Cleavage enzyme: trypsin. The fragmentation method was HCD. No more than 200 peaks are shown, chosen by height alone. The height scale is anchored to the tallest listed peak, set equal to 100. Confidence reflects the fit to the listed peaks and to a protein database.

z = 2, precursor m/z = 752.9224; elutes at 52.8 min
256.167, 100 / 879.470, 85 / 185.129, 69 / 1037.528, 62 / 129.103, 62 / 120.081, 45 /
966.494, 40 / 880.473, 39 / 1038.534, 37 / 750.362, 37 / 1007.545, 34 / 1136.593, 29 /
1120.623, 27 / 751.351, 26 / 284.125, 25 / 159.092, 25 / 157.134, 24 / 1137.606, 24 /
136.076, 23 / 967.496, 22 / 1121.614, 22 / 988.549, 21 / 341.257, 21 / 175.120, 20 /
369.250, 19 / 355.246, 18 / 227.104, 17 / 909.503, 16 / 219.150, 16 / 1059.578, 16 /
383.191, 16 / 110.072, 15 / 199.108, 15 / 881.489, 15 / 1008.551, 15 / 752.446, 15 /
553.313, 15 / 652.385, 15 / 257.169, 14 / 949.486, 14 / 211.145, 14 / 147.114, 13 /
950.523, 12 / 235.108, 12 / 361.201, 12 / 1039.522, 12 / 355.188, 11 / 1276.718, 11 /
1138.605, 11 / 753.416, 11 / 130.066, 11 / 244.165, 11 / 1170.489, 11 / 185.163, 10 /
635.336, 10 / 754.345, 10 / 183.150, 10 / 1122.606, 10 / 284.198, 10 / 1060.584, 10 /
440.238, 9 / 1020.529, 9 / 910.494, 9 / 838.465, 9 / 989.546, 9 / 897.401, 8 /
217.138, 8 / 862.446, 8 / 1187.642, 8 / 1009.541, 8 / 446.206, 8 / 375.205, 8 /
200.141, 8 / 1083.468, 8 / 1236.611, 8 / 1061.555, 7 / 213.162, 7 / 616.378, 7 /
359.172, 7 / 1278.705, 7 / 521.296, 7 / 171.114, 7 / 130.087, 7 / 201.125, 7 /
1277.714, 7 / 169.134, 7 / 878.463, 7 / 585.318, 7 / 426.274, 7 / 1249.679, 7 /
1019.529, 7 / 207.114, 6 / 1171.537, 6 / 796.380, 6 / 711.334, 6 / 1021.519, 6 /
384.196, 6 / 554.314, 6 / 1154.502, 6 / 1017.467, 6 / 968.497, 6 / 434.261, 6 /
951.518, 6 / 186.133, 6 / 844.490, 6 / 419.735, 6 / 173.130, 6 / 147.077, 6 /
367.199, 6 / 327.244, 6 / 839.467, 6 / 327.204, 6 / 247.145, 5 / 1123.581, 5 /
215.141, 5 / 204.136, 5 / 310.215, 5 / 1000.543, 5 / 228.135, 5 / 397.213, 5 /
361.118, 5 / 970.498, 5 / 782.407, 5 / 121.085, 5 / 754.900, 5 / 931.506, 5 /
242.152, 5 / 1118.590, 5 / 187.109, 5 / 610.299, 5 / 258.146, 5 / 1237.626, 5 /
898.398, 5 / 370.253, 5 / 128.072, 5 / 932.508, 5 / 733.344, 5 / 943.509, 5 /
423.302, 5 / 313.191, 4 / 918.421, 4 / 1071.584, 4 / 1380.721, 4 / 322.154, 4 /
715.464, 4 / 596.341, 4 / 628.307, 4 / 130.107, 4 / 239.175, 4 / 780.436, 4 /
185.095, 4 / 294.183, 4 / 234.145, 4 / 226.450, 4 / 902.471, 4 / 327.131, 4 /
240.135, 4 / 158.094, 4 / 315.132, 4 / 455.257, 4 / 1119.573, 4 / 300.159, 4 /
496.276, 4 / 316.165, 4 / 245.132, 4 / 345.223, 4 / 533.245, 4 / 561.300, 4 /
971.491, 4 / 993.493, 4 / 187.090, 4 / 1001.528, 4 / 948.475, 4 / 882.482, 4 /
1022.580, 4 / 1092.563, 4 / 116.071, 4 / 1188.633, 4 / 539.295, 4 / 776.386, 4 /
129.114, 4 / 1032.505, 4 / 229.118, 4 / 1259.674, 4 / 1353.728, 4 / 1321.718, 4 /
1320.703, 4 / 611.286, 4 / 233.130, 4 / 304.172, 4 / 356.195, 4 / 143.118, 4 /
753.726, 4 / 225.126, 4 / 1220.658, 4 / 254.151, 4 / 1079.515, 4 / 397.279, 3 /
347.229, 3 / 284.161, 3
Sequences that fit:
* IAALVASPFNSSLSK (0.99)
PTMs: none
Formula: C68H113N17O21
Monoisotopic mass: 1503.8297 Da
Explained intensity: 42%
Bond coverage: 13 of 14
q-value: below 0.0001
Observed mass: 1503.830 Da
Peak assignments: 147.114 (y1) | 234.145 (y2) | 347.229 (y3) | 434.261 (y4) | 521.296 (y5) | 635.336 (y6) | 782.407 (y7) | 879.470 (y8) | 440.238 (y8++) | 966.494 (y9) | 1037.528 (y10) | 1136.593 (y11) | 1249.679 (y12) | 1320.703 (y13) | 185.129 (b2) | 256.167 (b3) | 369.250 (b4) | 1071.584 (b11) | 129.103 (y1-H2O) | 130.087 (y1-NH3) | 383.191 (y7-NH3++) | 862.446 (y8-NH3) | 948.475 (y9-H2O) | 1019.529 (y10-H2O) | 1118.590 (y11-H2O) | 1119.573 (y11-NH3) | 157.134 (a2) | 341.257 (a4) | 240.135 (internal VAS-H2O) | 258.146 (internal VAS) | 284.198 (internal ALV) | 359.172 (internal PFN) | 446.206 (internal SPFN) | 120.081 (imm(F)) | 121.085 (imm(F) iso1) | 186.133 (b2 iso1) | 257.169 (b3 iso1) | 370.253 (b4 iso1) | 880.473 (y8 iso1) | 967.496 (y9 iso1) | 968.497 (y9 iso2) | 1038.534 (y10 iso1) | 1137.606 (y11 iso1) | 1138.605 (y11 iso2) | 1321.718 (y13 iso1)
Probable co-eluting peptide: FSVSGEGEGDATYGK, charge 2, m/z 752.33; its peaks: 204.136 (y2) | 235.108 (b2) | 367.199 (y3) | 711.334 (y7) | 897.401 (y9) | 1083.468 (y11) | 1170.489 (y12)